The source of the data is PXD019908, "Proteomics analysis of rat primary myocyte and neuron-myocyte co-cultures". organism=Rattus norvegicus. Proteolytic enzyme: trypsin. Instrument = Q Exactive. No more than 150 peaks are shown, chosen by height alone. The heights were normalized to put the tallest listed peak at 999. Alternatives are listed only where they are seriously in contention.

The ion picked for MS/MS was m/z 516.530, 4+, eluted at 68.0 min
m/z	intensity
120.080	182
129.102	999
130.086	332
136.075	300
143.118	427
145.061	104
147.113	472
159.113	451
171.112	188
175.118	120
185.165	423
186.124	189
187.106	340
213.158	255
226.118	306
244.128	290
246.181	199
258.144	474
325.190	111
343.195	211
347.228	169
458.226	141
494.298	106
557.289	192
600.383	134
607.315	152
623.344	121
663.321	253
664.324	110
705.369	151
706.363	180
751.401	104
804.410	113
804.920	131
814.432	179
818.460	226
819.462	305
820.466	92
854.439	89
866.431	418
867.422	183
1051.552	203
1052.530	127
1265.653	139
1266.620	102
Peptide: VSGLVDKVDVGKDQEFTVK
P(correct): 99%
Elemental formula: C91H151N23O31
Monoisotopic mass: 2062.0946 Da
Intensity explained: 55%
Bonds covered: 12 of 18
Stretches of unproven order: V1-S2, L4-V5, D6-V8, D9-V10, G11-K12
Peak identities:
  120.080 immonium F
  129.102 y(1)-H2O
  130.086 y(1)-NH3
  147.113 y(1)
  159.113 a(2)
  187.106 b(2)
  226.118 b(3)-H2O
  244.128 b(3)
  246.181 y(2)
  258.144 internal-SGL
  343.195 internal-VDK
  347.228 y(3)
  458.226 internal-DKVD
  494.298 y(4)
  623.344 y(5)
  751.401 y(6)
  804.410 y(14)(2+)
  866.431 y(7)
  1051.552 y(9)
  1265.653 y(11)